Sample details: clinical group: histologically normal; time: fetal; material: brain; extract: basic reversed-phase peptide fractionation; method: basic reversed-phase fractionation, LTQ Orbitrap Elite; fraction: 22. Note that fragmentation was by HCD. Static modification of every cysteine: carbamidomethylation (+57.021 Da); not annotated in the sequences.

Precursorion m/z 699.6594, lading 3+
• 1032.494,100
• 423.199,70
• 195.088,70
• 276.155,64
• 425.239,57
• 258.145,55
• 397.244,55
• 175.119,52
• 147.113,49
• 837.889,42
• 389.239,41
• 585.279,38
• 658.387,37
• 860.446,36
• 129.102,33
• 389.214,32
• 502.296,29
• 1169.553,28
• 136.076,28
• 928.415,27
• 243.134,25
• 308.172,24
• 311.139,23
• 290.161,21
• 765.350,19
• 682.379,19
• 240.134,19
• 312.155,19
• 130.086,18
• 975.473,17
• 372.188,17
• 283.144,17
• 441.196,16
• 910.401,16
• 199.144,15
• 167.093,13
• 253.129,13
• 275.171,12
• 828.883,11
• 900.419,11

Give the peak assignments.
175.119 (y1 +R) | 658.387 (y5) | 860.446 (y7 +SD) | 975.473 (y8 +D) | 1032.494 (y9 +G) | 1169.553 (y10 +H) | 585.279 (y10++) | 837.889 (y15++) | 195.088 (b2 +HG) | 308.172 (b3 +I) | 423.199 (b4 +D) | 765.350 (b8) | 928.415 (b9 +Y) | 828.883 (y15-H2O++) | 290.161 (b3-H2O) | 910.401 (b9-H2O) | 167.093 (a2) | 900.419 (a9) | 243.134 (internal LE) | 136.076 (imm(Y))

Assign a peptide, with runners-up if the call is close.
HGIDPTGSYHGDSDLQLER
Match probability: 99%

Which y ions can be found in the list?
y1, y5, y7, y8, y9, y10 and y15.